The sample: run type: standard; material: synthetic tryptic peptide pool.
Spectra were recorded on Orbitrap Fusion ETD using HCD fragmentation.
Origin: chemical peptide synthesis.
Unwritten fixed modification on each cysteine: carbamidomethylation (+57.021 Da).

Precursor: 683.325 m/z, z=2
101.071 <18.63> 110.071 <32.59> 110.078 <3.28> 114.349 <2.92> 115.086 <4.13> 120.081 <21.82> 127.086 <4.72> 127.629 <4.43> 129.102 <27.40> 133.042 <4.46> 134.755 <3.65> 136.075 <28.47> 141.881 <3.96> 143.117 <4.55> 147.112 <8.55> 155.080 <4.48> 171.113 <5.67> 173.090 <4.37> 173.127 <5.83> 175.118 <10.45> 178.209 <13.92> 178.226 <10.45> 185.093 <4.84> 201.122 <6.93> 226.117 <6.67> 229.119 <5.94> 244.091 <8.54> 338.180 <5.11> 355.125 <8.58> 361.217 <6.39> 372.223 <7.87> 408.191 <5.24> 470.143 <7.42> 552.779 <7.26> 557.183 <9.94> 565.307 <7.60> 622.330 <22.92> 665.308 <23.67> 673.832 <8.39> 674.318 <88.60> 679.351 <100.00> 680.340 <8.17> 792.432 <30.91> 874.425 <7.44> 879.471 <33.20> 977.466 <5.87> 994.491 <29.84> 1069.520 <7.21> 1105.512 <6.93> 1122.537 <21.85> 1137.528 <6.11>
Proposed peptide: QDQDSLGGGFSVR - almost certain, 99%
PTMs: none
Elemental formula: C56H88N18O22
Share of listed intensity explained: 65%
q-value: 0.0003
Specificity: one end was not made by the enzyme
Stretches of unproven order: Q1-D2, G9-F10, S11-V12
Identified fragments: a1+ at 101.07, Imm-F at 120.08, int(LG-CO) at 143.12, int(LG) at 171.11, int(SL-CO) at 173.13, y1+ at 175.12, int(SL) at 201.12, b2+ at 244.09, b3-NH3+ at 355.13, y3+ at 361.22, b4-NH3+ at 470.14, y11-H2O++ at 552.78, b5-NH3+ at 557.18, y5+ at 565.31, y6+ at 622.33, prec-H2O++ at 674.32, y7+ at 679.35, y8+ at 792.43, y9+ at 879.47, y10-NH3+ at 977.47, y10+ at 994.49, y11-NH3+ at 1105.51, y11+ at 1122.54